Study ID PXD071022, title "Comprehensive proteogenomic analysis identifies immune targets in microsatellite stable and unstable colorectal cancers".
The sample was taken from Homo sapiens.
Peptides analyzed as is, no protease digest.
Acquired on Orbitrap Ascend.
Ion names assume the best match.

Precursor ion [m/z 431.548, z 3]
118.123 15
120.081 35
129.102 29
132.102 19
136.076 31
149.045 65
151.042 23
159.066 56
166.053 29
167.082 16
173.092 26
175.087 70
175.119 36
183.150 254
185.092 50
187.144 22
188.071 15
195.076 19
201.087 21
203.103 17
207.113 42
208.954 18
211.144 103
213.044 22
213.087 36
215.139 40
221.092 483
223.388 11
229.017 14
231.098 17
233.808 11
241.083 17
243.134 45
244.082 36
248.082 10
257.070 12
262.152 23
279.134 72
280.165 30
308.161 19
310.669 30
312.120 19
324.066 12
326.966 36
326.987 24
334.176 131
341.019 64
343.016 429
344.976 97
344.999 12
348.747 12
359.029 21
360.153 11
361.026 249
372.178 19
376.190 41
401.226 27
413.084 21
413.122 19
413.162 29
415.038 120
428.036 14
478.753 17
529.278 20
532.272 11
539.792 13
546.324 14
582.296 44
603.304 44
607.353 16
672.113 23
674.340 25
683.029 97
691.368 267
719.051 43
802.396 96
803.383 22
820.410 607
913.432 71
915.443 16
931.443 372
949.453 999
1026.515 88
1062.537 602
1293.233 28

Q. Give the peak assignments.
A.
ion	m/z
y1	175.12
y2	262.15
y5^2	310.67
y6	691.37
y7	820.41
y8	949.45
y9	1062.54
y10^2	582.30
b2	231.10
y3-NH3	401.23
y5-NH3	603.30
y6-NH3	674.34
y7-H2O	802.40
y7-NH3	803.38
y8-H2O	931.44
b2-H2O	213.09
a2	203.10
internal EA-CO	173.09
internal TL-CO	187.14
internal EA	201.09
internal TL	215.14
internal LE	243.13
internal LEE	372.18

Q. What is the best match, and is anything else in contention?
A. ETLEEAAMRSR
Conf.: 99%

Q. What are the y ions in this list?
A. y1, y2, y5, y6, y7, y8, y9 and y10.

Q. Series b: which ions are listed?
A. b2.

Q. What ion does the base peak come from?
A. m/z 949.453, ion y8, the last 8 residues (EEAAMRSR), charge 1+.

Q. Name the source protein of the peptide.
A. Kinesin light chain 1 (KLC1, Q07866), residues 484 to 494.